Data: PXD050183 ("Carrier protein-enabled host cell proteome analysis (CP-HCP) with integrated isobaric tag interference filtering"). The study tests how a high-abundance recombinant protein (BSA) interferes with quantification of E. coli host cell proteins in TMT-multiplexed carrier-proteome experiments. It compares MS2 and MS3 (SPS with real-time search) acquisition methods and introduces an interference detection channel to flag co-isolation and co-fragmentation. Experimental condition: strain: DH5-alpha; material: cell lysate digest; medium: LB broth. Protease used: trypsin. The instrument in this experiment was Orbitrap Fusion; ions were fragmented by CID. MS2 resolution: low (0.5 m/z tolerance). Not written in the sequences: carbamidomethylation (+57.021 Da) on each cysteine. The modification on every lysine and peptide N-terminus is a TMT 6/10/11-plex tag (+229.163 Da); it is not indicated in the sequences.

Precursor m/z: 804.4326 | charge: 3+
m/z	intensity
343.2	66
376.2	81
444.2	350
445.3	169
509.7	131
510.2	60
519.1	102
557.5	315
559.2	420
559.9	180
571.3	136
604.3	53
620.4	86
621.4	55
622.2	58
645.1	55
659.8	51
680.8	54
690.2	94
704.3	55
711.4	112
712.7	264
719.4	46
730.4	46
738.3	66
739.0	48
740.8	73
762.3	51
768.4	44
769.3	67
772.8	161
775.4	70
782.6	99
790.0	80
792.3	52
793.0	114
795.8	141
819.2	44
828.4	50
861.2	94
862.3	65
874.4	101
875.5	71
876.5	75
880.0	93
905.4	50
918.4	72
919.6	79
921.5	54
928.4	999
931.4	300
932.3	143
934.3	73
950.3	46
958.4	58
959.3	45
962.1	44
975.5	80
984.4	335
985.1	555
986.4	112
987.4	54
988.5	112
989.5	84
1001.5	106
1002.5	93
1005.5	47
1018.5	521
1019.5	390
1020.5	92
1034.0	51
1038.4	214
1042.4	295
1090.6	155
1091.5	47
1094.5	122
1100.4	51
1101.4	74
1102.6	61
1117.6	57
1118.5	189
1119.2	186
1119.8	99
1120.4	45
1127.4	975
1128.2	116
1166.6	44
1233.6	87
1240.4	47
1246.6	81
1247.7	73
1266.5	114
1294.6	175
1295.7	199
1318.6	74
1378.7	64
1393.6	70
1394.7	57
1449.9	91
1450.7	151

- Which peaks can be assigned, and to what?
  792.3 -> y4+; 921.5 -> y5+; 1018.5 -> y6+; 509.7 -> y6++; 1117.6 -> y7+; 559.2 -> y7++; 1246.6 -> y8+; 740.8 -> y10++; 769.3 -> y11++; 928.4 -> y14++; 984.4 -> y15++; 1042.4 -> y16++; 444.2 -> b2+; 557.5 -> b3+; 711.4 -> b5+; 874.4 -> b6+; 1094.5 -> b8+; 1294.6 -> b10+; 1393.6 -> b11+; 1119.2 -> b16++; 775.4 -> y4-NH3+; 1001.5 -> y6-NH3+; 931.4 -> b7+ or b15-H2O++; 875.5 -> b6+ iso1; 1019.5 -> y6+ iso1; 1247.7 -> y8+ iso1; 1394.7 -> b11+ iso1

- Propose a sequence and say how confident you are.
  1) VDLPGYGYAEVPEEMKR [0.99]

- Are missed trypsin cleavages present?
  1, on the C-terminal side of K16.

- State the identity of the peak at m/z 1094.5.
  m/z 1094.5, ion b8+, the first 8 residues (VDLPGYGY), charge 1+.

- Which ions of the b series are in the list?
  b2, b3, b5, b6, b8, b10, b11 and b16.

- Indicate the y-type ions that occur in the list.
  y4, y5, y6, y7, y8, y10, y11, y14, y15 and y16.